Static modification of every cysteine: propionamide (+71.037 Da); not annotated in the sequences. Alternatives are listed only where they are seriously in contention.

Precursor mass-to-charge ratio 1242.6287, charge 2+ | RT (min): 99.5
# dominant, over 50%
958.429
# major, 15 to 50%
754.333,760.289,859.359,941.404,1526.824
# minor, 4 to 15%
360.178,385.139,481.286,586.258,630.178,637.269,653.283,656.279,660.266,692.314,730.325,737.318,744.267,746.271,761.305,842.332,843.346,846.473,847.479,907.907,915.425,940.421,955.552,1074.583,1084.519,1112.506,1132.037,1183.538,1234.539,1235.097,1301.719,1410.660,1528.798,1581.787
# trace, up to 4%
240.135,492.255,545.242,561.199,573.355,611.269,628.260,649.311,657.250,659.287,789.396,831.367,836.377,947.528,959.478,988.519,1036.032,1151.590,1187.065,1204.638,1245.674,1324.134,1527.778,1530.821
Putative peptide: NAIDDGCVVPGAGAVEVAMAEALIK
Confidence: probable
Modified residues: only the fixed ones
Calculated monoisotopic mass: 2483.2400 Da
Precursor error: +1.1 ppm
Protein: T-complex protein 1 subunit zeta (CCT6A, P40227)
Protein positions: 400-424
Protein's organism: Homo sapiens
Neutral mass: 2483.243 Da
Residues whose order the peaks leave open: N1-D4, D5-C7, P10-G11, G13-V15, E16-V17, A18-A20, E21-K25
Assignments: 573.355 y5; 760.289 b7; 831.367 a8; 842.332 b8-17; 846.473 y8; 859.359 b8; 940.421 b9-18; 941.404 b9-17; 958.429 b9; 1036.032 y21(2+); 1074.583 y10; 1112.506 b11; 1183.538 b12; 1301.719 y13; 1410.660 b15; 1526.824 y16

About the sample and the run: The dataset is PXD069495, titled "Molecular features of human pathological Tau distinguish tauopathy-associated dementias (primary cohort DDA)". Species sampled: Homo sapiens. Sample conditions: material: cerebral cortex; clinical group: Alzheimer disease; extract: sarkosyl-insoluble fraction. The protease used was trypsin. Instrument for these spectra: timsTOF Pro.